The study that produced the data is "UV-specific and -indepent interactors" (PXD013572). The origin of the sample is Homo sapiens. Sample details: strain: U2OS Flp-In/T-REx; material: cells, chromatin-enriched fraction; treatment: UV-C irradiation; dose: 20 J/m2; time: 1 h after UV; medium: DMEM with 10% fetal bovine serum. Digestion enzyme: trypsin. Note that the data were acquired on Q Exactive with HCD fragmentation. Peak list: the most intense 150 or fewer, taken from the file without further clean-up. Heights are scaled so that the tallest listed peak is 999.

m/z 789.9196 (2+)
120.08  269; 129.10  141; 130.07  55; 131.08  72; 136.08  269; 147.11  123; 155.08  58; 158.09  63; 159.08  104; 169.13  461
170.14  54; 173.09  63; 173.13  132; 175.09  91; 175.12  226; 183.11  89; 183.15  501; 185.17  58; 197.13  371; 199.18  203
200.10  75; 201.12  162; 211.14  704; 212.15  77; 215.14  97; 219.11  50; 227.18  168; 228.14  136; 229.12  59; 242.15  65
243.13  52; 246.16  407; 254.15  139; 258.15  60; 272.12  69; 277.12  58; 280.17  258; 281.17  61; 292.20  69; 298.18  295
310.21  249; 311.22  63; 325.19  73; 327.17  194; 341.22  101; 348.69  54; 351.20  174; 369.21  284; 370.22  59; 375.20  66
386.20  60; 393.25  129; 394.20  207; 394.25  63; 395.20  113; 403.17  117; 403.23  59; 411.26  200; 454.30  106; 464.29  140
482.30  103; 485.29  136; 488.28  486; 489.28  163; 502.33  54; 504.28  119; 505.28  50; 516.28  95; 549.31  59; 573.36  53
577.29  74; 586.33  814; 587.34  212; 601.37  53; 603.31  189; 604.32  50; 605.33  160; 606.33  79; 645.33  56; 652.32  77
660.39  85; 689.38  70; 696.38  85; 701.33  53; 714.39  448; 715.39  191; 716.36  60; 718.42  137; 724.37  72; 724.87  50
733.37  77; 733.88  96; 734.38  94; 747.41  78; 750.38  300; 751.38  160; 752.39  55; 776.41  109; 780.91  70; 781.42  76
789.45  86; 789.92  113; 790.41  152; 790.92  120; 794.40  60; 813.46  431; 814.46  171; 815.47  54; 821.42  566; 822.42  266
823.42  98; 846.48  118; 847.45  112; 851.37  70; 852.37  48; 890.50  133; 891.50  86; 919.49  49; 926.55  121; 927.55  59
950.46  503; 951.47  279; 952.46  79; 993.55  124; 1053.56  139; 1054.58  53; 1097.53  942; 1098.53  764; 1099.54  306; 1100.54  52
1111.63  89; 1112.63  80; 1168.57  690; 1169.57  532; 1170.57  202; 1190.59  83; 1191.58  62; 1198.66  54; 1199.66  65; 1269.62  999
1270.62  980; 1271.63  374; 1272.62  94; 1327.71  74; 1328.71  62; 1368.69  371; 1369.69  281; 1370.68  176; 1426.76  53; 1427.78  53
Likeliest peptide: LPVTAFEAFDLEAR (99%)
Mass error: +9.9 ppm; Bonds covered: 13 of 13; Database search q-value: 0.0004; Organism: Homo sapiens; Precursor neutral mass: 1577.825 Da; Order not fixed by the main ion series: none
Explained peaks: 175.12 = y1, 246.16 = y2, 375.20 = y3, 488.28 = y4, 603.31 = y5, 750.38 = y6, 821.42 = y7, 950.46 = y8, 1097.53 = y9, 1168.57 = y10, 1269.62 = y11, 1368.69 = y12, 733.37 = y13^2, 211.14 = b2, 310.21 = b3, 411.26 = b4, 482.30 = b5, 158.09 = y1-17, 724.37 = y13-18^2, 292.20 = b3-18, 393.25 = b4-18, 464.29 = b5-18, 183.15 = a2, 454.30 = a5, 780.91 = precursor-18^2, 789.92 = precursor^2, 155.08 = TA-18 internal, 169.13 = PV-28 internal, 173.09 = TA internal, 173.13 = VT-28 internal, 183.11 = VT-18 internal, 197.13 = PV internal, 201.12 = VT internal, 215.14 = LE-28 internal, 219.11 = AF internal, 229.12 = DL internal, 243.13 = LE internal, 277.12 = FE internal, 280.17 = PVT-18 internal, 298.18 = PVT internal, 369.21 = PVTA internal, 516.28 = PVTAF internal, 645.33 = PVTAFE internal, 120.08 = imm. F, 170.14 = PV-28 internal+i, 212.15 = b2+i, 281.17 = PVT-18 internal+i, 311.22 = b3+i, 370.22 = PVTA internal+i, 394.25 = b4-18+i, 489.28 = y4+i, 604.32 = y5+i, 724.87 = y13-18^2+i, 733.88 = y13^2+i, 734.38 = y13^2+2i, 751.38 = y6+i, 752.39 = y6+2i, 781.42 = precursor-18^2+i, 790.41 = precursor^2+i, 790.92 = precursor^2+2i, 822.42 = y7+i, 823.42 = y7+2i, 951.47 = y8+i, 952.46 = y8+2i, 1098.53 = y9+i, 1099.54 = y9+2i, 1100.54 = y9+3i, 1169.57 = y10+i, 1170.57 = y10+2i, 1270.62 = y11+i, 1271.63 = y11+2i, 1272.62 = y11+3i, 1369.69 = y12+i, 1370.68 = y12+2i